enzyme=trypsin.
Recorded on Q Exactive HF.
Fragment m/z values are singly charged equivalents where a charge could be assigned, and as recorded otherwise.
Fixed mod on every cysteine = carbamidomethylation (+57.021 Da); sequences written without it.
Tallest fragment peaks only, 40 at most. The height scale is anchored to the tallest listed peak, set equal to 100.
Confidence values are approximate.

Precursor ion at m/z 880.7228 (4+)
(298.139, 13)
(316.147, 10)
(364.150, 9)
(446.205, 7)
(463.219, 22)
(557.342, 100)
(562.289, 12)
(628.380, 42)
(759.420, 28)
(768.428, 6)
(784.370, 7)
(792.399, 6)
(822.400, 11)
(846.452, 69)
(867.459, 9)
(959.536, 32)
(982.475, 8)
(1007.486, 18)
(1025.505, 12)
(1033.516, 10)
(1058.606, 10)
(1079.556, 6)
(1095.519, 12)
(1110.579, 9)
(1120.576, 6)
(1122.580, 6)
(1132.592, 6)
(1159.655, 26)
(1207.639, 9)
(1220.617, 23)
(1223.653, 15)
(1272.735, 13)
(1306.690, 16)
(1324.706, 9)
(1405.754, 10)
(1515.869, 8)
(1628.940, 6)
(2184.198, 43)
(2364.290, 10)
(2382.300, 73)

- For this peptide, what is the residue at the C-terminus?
  Arginine, R.

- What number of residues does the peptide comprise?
  32 residues in total.

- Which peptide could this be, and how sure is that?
  * VSEFVFTNTLPTPSELELDKITVLSMAPTIAR [99%]

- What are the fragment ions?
  298.139 b3-H2O; 316.147 b3; 364.150 internal SEF; 463.219 b4; 557.342 y5; 562.289 b5; 628.380 y6; 759.420 y7; 792.399 b7-H2O; 846.452 y8; 959.536 y9; 1007.486 b9-H2O; 1025.505 b9; 1058.606 y10; 1120.576 b10-H2O; 1159.655 y11; 1272.735 y12; 1515.869 y14; 1628.940 y15; 2184.198 y20; 2364.290 y22-H2O; 2382.300 y22

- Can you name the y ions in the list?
  y5, y6, y7, y8, y9, y10, y11, y12, y14, y15, y20 and y22.

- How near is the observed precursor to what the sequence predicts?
  Calc. m/z 880.7218, error +1.1 ppm.

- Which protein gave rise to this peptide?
  Ribose-phosphate pyrophosphokinase (prs, A0ABY3Z6E0), residues 275 to 306.